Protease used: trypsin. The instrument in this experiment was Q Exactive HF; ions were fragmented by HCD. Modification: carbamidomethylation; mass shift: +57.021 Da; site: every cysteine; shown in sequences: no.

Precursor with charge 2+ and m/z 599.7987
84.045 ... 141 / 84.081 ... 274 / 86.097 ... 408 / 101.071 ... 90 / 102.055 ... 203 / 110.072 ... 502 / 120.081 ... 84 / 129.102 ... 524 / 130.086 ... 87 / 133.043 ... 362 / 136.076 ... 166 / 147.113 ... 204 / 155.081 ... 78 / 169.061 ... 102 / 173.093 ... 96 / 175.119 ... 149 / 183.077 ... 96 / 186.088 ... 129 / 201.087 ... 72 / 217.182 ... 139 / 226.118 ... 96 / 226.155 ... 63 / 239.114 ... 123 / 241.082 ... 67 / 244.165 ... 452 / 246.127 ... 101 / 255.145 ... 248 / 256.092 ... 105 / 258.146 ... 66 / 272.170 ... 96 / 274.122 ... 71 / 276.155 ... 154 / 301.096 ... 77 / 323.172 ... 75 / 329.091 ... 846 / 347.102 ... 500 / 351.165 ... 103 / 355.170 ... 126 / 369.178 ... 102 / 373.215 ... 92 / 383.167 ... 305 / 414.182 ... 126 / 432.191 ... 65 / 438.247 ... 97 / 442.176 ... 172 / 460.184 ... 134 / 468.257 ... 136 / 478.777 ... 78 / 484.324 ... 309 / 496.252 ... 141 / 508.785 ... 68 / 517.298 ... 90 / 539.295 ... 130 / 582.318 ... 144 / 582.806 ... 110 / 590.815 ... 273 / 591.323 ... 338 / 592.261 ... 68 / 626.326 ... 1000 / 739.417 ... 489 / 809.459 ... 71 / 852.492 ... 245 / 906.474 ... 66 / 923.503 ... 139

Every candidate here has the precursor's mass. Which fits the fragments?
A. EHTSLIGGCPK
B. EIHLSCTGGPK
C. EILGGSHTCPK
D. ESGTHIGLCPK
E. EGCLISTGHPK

EGCLISTGHPK (E).

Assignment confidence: secure, 99%
Explained peaks: 84.045 -> E-H2O immonium | 84.081 -> K-NH3 immonium | 86.097 -> L/I immonium | 102.055 -> a1 | 110.072 -> H immonium | 129.102 -> y1-H2O | 130.086 -> y1-NH3 | 133.043 -> C(cam) immonium | 147.113 -> y1 | 169.061 -> b2-H2O | 226.155 -> y2-H2O | 244.165 -> y2 | 246.127 -> int(CL-CO) | 274.122 -> int(CL) | 329.091 -> b3-H2O | 347.102 -> b3 | 383.167 -> int(STGH) | 432.191 -> a4 | 438.247 -> y4 | 442.176 -> b4-H2O | 460.184 -> b4 | 539.295 -> y5 | 626.326 -> y6 | 739.417 -> y7 | 852.492 -> y8